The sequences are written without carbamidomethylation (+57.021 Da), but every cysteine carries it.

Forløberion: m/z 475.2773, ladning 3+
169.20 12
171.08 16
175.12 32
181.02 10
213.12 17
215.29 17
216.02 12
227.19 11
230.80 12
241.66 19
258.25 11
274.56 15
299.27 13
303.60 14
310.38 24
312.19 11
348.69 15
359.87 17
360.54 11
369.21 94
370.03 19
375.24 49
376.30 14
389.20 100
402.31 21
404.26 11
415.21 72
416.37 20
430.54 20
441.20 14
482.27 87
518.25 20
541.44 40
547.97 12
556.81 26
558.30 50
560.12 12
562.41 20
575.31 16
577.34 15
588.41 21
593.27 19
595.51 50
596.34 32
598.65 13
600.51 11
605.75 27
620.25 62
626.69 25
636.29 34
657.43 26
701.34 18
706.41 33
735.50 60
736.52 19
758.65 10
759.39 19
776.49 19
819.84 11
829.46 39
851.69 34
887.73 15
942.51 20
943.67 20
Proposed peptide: [Gln->pyro-Glu]-QWALLTGLVGARR - strong, 95%
Elemental formula: C65H106N20O16; Mass error: +0.4 ppm; Explained intensity: 28%; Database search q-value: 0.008; Protein match: Spectrin beta chain, non-erythrocytic 4 (SPTBN4, Q9H254); Position in protein: 516-528; Protein's organism: Homo sapiens
Peak annotations:
369.21,b3
482.27,b4
415.21,y8(2+)
558.30,y5
829.46,y8
175.12,y1
402.31,y3
942.51,y9
370.03,b3 iso1
577.34,b5-H2O
348.69,b6(2+)

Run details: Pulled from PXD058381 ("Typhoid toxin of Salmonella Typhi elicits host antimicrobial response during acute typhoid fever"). The sample under study is from Homo sapiens. Plasma proteomics of human participants challenged with wild-type toxigenic or toxin-negative Salmonella Typhi, compared with uninfected baseline samples. The study asks which host proteins are released in response to typhoid toxin during bacteraemia. Conditions of this sample: material: blood plasma, immunodepleted of 14 abundant proteins. Proteins were proteolysed with trypsin. These are CID spectra acquired on LTQ Orbitrap Elite. Fragment masses are of low resolution, good to about 0.5 m/z.